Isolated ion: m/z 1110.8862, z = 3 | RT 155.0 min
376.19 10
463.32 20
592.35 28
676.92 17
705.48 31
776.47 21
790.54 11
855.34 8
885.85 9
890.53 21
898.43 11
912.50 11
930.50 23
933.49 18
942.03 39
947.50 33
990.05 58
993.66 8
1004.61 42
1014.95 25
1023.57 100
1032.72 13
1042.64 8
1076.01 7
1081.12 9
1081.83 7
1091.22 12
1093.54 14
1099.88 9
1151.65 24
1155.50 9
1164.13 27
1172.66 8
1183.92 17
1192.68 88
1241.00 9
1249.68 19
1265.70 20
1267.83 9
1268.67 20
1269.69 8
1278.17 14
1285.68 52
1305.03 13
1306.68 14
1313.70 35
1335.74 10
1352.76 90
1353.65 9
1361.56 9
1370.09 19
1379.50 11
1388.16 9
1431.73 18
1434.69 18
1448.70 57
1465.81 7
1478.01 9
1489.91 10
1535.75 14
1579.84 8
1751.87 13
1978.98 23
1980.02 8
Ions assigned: 1023.57 y16++; 1352.76 y10; 1192.68 y20++; 990.05 b18++; 1448.70 b13; 1285.68 b12; 1004.61 y7; 942.03 y15++; 1313.70 b24++; 947.50 b8; 705.48 y4; 592.35 y3; 1164.13 b21++; 1151.65 y8; 1978.98 b18; 930.50 b8-NH3; 776.47 y5; 890.53 y6; 463.32 y2; 1265.70 y9; 1268.67 b12-NH3; 1370.09 b25++; 1249.68 y21++; 1431.73 b13-NH3; 1434.69 b26++; 676.92 y10++; 1306.68 y22++; 1278.17 b23++; 1535.75 b14; 1751.87 b16; 790.54 y12++; 898.43 y14++; 376.19 y1; 1335.74 y10-NH3; 1353.65 y10 iso1; 1388.16 y23++; 1172.66 b11; 1980.02 b18 iso1; 1579.84 y12; 1269.69 b12-NH3 iso1; 1465.81 y11; 1081.83 b20-H2O++
Interpretation: VITNQYNNPAGLYSSENISNFNNALESK(+229.16) (confidence 99%)
Theoretical neutral mass: 3329.6367 Da
Precursor error: +0.0 ppm
Measured neutral mass: 3329.637 Da

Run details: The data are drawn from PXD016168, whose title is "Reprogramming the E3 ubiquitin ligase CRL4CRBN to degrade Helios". The sample comes from Homo sapiens. Recorded for this sample: run type: fraction series; strain: Jurkat; material: cells; health: T-cell acute lymphoblastic leukemia cell line; time: 4 hours; tmt channels: vehicle (DMSO) x3, ALV1 1 µM, ALV2 1 µM; fraction: 8. Proteolysis: trypsin. Precursors were fragmented using CID; instrument: Orbitrap Fusion Lumos. The fragment scans are low resolution (about ±0.5 m/z).